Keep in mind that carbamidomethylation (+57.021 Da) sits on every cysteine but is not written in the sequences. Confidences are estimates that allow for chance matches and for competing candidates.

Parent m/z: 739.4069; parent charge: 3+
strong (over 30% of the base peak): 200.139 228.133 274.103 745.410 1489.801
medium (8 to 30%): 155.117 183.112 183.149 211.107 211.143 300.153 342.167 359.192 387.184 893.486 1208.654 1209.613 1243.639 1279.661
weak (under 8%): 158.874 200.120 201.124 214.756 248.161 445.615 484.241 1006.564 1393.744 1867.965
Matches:
1) NISGEIIPIASDITSKESITK	high, 90%
Modified residues: none
Error: +1.9 ppm
Bonds covered: 7 of 20
Source protein: Uncharacterized protein (ASPBRDRAFT_137436, A0A1L9U4Y3)
Species: Aspergillus brasiliensis
Neutral mass: 2215.199 Da
Order not fixed by the main ion series: N1-I2, S3-I7, P8-I9, S11-D12, T14-I19, T20-K21
Interpreted peaks: {"183.11": "internal IS-H2O", "183.15": "internal IP-CO", "200.14": "a2", "201.12": "internal IS", "211.11": "b2-NH3", "211.14": "internal IP", "228.13": "b2", "248.16": "y2", "274.10": "internal SGE", "300.15": "internal GEI", "387.18": "internal ISGE", "484.24": "internal PIASD", "745.41": "y14(2+)", "893.49": "y8", "1006.56": "y9", "1208.65": "y11", "1279.66": "y12", "1489.80": "y14"}

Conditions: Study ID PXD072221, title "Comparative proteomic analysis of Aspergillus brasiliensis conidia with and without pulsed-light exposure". In terms of species, the sample is from Aspergillus brasiliensis CBS 101740. Conditions of this sample: strain: CBS 101740; material: conidia; treatment: pulsed light; dose: 1.24 J/cm2. Digest: trypsin. Instrument used: Q Exactive HF.